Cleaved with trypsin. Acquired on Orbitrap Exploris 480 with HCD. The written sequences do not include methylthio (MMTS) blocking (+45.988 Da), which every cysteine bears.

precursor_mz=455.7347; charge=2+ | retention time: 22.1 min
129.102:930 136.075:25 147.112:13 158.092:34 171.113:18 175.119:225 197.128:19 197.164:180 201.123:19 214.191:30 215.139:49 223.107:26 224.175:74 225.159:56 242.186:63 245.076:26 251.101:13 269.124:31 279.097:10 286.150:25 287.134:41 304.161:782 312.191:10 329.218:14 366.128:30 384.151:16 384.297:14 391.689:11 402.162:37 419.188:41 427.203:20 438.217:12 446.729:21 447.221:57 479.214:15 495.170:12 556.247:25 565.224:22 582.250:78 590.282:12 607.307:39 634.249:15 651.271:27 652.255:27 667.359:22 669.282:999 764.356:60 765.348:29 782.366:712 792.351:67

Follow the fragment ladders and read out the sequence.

The precursor is at m/z 455.7347, its charge is 2+, and its neutral mass is 909.455 Da.

From the C-terminus, the y series, with water plus one proton (19.018) as its origin:
y1 175.119: +156.101 = R
y2 304.161: +129.042 = E
y3 419.188: +115.027 = D
y4 582.250: +163.062 = Y
y5 669.282: +87.032 = S
y6 782.366: +113.084 = L/I
How far from the last y ion to MH+? 128.10 = K

The b series goes from the N-terminus, and its starting value is a proton (1.007):
b2 242.186: +241.179 = possibly K + L/I
b3 329.218: +87.032 = S
b5 607.307: +278.089 = possibly D + Y, or F + M, or M + M(+15.99)
Remainder from the last b ion to MH+ minus water: 285.14 = possibly E + R, or V + W

The peptide assignment is KLSYDER, for which the calculated mass is 909.456 Da. The ladders do not distinguish L from I.

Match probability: 99%
Marked peaks: 136.08 = Imm-Y | 158.09 = y1-NH3 | 175.12 = y1 | 201.12 = int(LS) | 214.19 = a2 | 223.11 = int(SY-CO) | 224.18 = b2-H2O | 225.16 = b2-NH3 | 242.19 = b2 | 245.08 = int(DE) | 251.10 = int(SY) | 279.10 = int(YD) | 286.15 = y2-H2O | 287.13 = y2-NH3 | 304.16 = y2 | 312.19 = b3-NH3 | 329.22 = b3 | 366.13 = int(SYD) | 391.69 = y6^2+ | 402.16 = y3-NH3 | 419.19 = y3 | 446.73 = precursor-H2O^2+ | 447.22 = precursor-NH3^2+ | 479.21 = int(LSYD) | 495.17 = int(SYDE) | 565.22 = y4-NH3 | 582.25 = y4 | 590.28 = b5-NH3 | 607.31 = b5 | 651.27 = y5-H2O | 652.26 = y5-NH3 | 669.28 = y5 | 764.36 = y6-H2O | 782.37 = y6